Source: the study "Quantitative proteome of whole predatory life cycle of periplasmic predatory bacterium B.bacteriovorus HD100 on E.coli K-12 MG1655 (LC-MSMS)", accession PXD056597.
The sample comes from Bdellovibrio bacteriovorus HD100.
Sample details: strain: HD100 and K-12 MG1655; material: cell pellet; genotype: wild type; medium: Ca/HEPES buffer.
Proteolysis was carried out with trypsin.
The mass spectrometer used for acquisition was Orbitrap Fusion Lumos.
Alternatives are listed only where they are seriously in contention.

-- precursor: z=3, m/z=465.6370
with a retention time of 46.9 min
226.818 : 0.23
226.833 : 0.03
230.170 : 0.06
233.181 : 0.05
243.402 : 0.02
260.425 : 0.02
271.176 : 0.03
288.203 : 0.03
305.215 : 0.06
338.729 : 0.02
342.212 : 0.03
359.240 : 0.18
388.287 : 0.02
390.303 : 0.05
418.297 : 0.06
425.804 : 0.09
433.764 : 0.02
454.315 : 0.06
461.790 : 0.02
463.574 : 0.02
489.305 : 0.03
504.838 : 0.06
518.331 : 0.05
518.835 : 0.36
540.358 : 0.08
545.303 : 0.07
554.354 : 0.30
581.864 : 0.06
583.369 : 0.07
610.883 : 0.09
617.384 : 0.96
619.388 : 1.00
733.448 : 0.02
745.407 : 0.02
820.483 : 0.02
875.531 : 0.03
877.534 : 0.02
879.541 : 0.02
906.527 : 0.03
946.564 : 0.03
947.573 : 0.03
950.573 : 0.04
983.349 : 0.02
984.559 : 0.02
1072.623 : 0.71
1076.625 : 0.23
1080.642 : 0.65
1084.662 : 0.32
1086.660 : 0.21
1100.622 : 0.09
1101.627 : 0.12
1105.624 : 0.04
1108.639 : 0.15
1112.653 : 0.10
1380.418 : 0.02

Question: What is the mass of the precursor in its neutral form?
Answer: The neutral mass is 1393.889 Da, from (m/z − 1.00728) × 3.

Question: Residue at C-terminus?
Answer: R (arginine).

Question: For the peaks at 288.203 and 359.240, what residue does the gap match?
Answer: For a gap of 71.037, the match is alanine (A), with residue mass 71.037.

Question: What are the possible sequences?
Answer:
  (+304.21)-LK(+304.21)GEALR [fairly confident]

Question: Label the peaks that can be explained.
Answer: 288.203: y2, 359.240: y3, 545.303: y5, 489.305: y6^2, 418.297: b1, 425.804: b2^2, 454.315: b3^2, 518.835: b4^2, 554.354: b5^2, 271.176: y2-NH3, 342.212: y3-NH3, 390.303: a1, 305.215: whole tag